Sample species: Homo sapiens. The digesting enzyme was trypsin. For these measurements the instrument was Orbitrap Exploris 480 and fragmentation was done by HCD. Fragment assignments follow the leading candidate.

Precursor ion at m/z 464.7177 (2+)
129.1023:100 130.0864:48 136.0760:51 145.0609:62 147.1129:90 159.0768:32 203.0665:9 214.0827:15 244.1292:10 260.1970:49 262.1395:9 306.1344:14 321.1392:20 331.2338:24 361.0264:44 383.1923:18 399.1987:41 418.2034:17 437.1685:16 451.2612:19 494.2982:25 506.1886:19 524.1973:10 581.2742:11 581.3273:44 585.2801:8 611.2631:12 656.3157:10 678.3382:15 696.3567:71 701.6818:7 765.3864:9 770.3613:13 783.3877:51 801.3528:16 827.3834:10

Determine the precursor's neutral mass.
Subtract 1.00728 from the m/z and multiply the result by 2: 927.421 Da.

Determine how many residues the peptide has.
Residue count: 8.

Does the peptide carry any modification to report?
Yes. Modification entry: formylation on S7.

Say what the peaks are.
mz,ion
147.1129,y1
262.1395,y2
399.1987,y3
585.2801,y4
656.3157,y5
770.3613,y6
827.3834,y7
159.0768,b2
129.1023,y1-H2O
130.0864,y1-NH3
244.1292,y2-H2O

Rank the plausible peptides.
#1 TGNAWHS[Formyl]K [0.90]